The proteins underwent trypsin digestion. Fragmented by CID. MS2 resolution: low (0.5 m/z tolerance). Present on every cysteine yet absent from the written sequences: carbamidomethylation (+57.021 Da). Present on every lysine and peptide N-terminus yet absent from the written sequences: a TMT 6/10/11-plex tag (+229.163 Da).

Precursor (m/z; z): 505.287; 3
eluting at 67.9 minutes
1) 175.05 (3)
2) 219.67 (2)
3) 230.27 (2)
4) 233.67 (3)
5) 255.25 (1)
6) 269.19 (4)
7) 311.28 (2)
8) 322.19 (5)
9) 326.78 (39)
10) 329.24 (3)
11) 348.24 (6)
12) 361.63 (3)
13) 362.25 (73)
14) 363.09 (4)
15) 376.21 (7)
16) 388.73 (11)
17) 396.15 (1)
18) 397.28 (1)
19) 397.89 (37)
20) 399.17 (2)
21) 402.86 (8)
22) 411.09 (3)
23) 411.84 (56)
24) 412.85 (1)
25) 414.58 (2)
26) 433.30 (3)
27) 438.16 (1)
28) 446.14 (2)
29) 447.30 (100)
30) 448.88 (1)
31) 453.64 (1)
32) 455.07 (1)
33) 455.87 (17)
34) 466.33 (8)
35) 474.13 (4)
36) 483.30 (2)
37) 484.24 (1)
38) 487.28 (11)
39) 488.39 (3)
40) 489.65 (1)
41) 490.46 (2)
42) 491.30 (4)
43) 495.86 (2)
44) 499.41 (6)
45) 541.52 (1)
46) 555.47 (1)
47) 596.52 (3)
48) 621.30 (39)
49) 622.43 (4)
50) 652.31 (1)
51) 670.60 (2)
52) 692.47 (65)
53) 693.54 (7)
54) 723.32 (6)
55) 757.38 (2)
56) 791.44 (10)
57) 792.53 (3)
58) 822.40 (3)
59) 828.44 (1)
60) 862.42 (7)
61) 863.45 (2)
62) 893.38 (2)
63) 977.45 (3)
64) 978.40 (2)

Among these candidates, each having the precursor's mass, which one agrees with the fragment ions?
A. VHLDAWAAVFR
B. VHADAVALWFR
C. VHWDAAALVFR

B

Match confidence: 0.99
What each peak is: 175.05 y1+; 322.19 y2+; 621.30 y4+; 692.47 y5+; 791.44 y6+; 862.42 y7+; 977.45 y8+; 329.24 b1+; 466.33 b2+; 233.67 b2++; 269.19 b3++; 326.78 b4++; 723.32 b5+; 362.25 b5++; 822.40 b6+; 411.84 b6++; 447.30 b7++; 491.30 y3-NH3+; 402.86 b6-H2O++; 622.43 y4+ 13C; 693.54 y5+ 13C; 792.53 y6+ 13C; 863.45 y7+ 13C; 978.40 y8+ 13C